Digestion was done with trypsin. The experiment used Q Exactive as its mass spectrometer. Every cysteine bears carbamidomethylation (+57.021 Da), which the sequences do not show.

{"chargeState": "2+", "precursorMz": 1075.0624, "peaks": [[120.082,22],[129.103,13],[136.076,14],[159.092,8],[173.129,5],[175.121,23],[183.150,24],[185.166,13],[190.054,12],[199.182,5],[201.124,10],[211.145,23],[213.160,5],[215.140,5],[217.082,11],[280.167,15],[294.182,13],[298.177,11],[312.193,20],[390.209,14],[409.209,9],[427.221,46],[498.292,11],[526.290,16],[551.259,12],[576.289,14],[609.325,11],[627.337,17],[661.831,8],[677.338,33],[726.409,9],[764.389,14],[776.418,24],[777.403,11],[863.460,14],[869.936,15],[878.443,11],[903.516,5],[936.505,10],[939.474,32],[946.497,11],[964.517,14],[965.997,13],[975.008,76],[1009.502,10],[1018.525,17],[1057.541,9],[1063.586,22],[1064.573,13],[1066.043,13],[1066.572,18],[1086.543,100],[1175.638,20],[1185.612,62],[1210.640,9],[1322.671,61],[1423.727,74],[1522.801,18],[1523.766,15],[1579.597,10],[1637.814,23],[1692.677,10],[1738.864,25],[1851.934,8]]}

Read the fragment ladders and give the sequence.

A neutral mass of 2148.110 Da follows from the precursor at m/z 1075.0624 with charge 2+.

The y series is read from the C-terminus and starts from water plus a proton (19.018):
y1 175.121: +156.103 = R
y3 390.209: +215.088 = perhaps N + T, or Q + S (order unknown)
y4 576.289: +186.080 = W
y5 677.338: +101.049 = T
y6 776.418: +99.080 = V
y7 939.474: +163.056 = Y
y8 1086.543: +147.069 = F
y9 1185.612: +99.069 = V
y10 1322.671: +137.059 = H
y11 1423.727: +101.056 = T
y12 1522.801: +99.074 = V
y13 1637.814: +115.013 = D
y14 1738.864: +101.050 = T
y15 1851.934: +113.070 = L/I
Taking the last y ion from MH+ leaves 297.18 = residues left unassigned

Take a proton (1.007) as the start and read the b series from the N-terminus:
b2 201.124: +200.117 = perhaps L/I + S, or T + V (order unknown)
b3 298.177: +97.053 = P
b? 627.337: +329.160 = residues left unassigned
b? 726.409: +99.072 = V
b? 964.517: +238.108 = perhaps H + T (order unknown)
b? 1063.586: +99.069 = V
b? 1210.640: +147.054 = F

Sequence with mass gaps: <gap 200.117>PLTDVTHVFYVTW<gap 215.088>R. L is written for L/I.

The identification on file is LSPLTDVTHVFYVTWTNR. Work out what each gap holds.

200.117: LS, 200.116 by calculation
215.088: TN, 215.091 by calculation
Peptide mass: 2148.100 Da (calculated).

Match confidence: very high, 99%
Assignments: [(1086.543, "y8"), (975.008, "y16++"), (1423.727, "y11"), (1185.612, "y9"), (1322.671, "y10"), (427.221, "int PLTD"), (677.338, "y5"), (939.474, "y7"), (1738.864, "y14"), (183.150, "int PL-CO"), (776.418, "y6"), (211.145, "int PL"), (1637.814, "y13"), (175.121, "y1"), (1063.586, "b10"), (120.082, "Imm-F"), (312.193, "int PLT"), (1522.801, "y12"), (1018.525, "y17++"), (627.337, "b6"), (526.290, "int PLTDV"), (280.167, "b3-H2O"), (869.936, "y14++"), (964.517, "b9"), (576.289, "y4"), (390.209, "y3"), (136.076, "Imm-Y"), (965.997, "y16-H2O++"), (294.182, "int PLT-H2O"), (1066.043, "precursor-H2O++"), (946.497, "b9-H2O"), (609.325, "b6-H2O"), (217.082, "int TD"), (298.177, "b3"), (1009.502, "y17-H2O++"), (201.124, "b2"), (726.409, "b7"), (1210.640, "b11"), (159.092, "Imm-W"), (1851.934, "y15"), (661.831, "y10++"), (215.140, "int LT"), (173.129, "a2")]